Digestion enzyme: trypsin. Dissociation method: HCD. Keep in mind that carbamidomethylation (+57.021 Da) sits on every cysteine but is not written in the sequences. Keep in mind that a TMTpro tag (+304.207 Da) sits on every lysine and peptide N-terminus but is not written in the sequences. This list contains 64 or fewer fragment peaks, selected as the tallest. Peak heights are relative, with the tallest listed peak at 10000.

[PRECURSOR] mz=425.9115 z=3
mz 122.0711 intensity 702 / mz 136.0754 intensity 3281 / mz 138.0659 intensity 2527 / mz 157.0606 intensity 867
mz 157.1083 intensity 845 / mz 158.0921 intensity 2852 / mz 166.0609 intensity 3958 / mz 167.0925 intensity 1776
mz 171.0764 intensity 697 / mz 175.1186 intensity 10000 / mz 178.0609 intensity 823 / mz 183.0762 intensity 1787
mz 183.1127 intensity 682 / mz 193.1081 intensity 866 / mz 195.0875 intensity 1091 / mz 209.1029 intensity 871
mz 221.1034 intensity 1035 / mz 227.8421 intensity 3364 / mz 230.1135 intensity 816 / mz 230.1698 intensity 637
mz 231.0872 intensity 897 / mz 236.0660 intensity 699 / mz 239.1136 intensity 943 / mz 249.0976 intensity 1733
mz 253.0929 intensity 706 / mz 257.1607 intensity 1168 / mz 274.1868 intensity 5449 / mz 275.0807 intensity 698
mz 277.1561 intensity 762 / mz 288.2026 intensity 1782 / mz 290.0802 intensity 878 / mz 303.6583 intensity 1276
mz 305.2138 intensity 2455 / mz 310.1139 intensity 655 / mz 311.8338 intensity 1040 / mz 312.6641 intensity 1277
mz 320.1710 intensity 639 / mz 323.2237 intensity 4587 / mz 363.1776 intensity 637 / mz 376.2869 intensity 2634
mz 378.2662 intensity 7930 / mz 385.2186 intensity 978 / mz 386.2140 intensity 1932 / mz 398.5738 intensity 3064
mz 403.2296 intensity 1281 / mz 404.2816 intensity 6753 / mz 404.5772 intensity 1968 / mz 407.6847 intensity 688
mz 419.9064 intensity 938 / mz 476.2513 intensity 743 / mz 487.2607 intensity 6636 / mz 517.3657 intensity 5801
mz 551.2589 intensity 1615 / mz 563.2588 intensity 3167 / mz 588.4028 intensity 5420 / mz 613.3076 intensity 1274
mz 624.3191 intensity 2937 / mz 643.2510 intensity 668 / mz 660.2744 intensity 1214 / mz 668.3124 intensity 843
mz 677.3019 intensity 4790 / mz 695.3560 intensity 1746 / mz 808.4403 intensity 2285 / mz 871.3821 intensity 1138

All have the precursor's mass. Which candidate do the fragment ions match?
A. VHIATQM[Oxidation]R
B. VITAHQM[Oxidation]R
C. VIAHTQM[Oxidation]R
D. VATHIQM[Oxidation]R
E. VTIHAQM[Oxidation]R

Answer C: VIAHTQM[Oxidation]R. The b and y ion matches total 3 for A, 3 for B, 5 for C, 2 for D and 2 for E.

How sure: firm
Fragment annotation: 157.11 [y1-H2O] | 158.09 [y1-NH3] | 175.12 [y1] | 305.21 [whole tag] | 376.29 [a1] | 386.21 [y3-CH4SO] | 404.28 [b1] | 404.58 [parent-CH4SO+++] | 419.91 [parent-H2O+++] | 487.26 [y4-CH4SO] | 517.37 [b2] | 551.26 [y4] | 588.40 [b3] | 624.32 [y5-CH4SO] | 695.36 [y6-CH4SO] | 808.44 [y7-CH4SO]